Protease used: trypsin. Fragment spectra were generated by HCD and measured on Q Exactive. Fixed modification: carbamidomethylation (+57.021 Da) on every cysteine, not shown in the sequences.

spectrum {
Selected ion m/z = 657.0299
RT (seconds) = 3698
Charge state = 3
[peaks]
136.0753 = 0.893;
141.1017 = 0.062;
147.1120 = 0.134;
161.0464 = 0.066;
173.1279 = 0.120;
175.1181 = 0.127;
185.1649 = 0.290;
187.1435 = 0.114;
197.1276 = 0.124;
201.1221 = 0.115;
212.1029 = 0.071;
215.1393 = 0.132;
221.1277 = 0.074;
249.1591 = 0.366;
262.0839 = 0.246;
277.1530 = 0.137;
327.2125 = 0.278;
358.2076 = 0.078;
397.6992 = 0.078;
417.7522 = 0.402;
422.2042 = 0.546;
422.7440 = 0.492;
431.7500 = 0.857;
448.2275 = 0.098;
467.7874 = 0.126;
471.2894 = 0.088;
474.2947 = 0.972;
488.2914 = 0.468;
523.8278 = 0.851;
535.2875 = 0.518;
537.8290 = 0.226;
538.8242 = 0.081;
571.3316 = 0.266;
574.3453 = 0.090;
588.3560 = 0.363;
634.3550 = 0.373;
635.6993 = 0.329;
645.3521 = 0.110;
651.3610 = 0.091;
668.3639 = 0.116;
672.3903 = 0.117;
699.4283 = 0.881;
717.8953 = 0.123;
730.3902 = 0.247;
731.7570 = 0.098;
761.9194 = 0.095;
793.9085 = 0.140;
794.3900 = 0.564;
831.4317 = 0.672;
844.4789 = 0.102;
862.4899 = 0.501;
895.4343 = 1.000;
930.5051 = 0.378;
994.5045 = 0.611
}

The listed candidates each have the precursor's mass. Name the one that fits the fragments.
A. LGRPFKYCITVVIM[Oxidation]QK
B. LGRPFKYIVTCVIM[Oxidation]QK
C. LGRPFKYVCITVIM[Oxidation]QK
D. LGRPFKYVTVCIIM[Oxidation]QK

B fits best.

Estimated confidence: 99%
Peak labels: y1 (147.1120), y3 (422.2042), y4 (535.2875), y5 (634.3550), y6 (794.3900), y6 2+ (397.6992), y7 (895.4343), y7 2+ (448.2275), y8 (994.5045), b3 (327.2125), b5 (571.3316), b6 (699.4283), b7 (862.4899), b7 2+ (431.7500), b8 2+ (488.2914), b9 2+ (537.8290), b10 2+ (588.3560), b11 2+ (668.3639), b12 2+ (717.8953), y3-CH4SO (358.2076), y4-CH4SO (471.2894), y6-CH4SO (730.3902), y7-CH4SO (831.4317), y8-CH4SO (930.5051), b7-H2O (844.4789), b7-H2O 2+ (422.7440), prec-CH4SO 3+ (635.6993), prec-NH3 3+ (651.3610), internal-VT-CO (173.1279), internal-VT (201.1221), internal-YI-CO (249.1591), internal-TC (262.0839), internal-YI (277.1530), Y immonium (136.0753)